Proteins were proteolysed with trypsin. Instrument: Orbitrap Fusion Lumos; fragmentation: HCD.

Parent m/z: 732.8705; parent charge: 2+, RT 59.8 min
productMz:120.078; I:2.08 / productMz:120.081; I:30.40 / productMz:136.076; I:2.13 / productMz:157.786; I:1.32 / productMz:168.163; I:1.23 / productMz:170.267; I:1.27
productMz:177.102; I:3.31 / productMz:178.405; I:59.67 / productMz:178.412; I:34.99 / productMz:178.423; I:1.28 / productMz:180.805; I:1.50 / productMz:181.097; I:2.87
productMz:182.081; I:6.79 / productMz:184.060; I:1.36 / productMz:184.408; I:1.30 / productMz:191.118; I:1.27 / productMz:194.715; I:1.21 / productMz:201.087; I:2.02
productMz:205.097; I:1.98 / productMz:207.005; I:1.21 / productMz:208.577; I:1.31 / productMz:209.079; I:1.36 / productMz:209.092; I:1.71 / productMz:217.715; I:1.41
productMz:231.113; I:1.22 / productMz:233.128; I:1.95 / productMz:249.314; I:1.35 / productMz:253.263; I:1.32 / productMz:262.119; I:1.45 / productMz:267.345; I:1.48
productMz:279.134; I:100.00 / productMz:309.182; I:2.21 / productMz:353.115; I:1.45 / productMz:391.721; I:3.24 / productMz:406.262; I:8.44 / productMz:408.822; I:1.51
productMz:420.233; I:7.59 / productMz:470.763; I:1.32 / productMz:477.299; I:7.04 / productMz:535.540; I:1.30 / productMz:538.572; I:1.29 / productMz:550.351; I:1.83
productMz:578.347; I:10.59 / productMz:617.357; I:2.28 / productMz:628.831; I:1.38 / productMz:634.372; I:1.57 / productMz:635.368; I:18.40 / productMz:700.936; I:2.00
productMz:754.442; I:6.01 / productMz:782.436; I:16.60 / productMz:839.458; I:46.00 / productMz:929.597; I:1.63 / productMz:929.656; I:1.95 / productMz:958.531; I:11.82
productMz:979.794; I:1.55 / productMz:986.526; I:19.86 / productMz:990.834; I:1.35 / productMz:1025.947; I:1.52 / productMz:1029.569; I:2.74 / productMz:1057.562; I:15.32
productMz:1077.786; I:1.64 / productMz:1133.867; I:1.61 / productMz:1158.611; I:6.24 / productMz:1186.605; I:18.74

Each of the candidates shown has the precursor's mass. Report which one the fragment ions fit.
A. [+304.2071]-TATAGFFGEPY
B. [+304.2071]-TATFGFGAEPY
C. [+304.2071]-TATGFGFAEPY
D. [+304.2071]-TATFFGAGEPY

Choose C, [+304.2071]-TATGFGFAEPY.

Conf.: almost certain
Ion assignments:
ion	m/z
imm. F	120.081
imm. Y	136.076
int GF-CO	177.102
y1	182.081
int AE	201.087
int GF	205.097
int GFG	262.119
y2	279.134
b1	406.262
b2	477.299
a3	550.351
b3	578.347
b4-H2O	617.357
b4	635.368
a5	754.442
b5	782.436
b6	839.458
a7	958.531
b7	986.526
a8	1029.569
b8	1057.562
a9	1158.611
b9	1186.605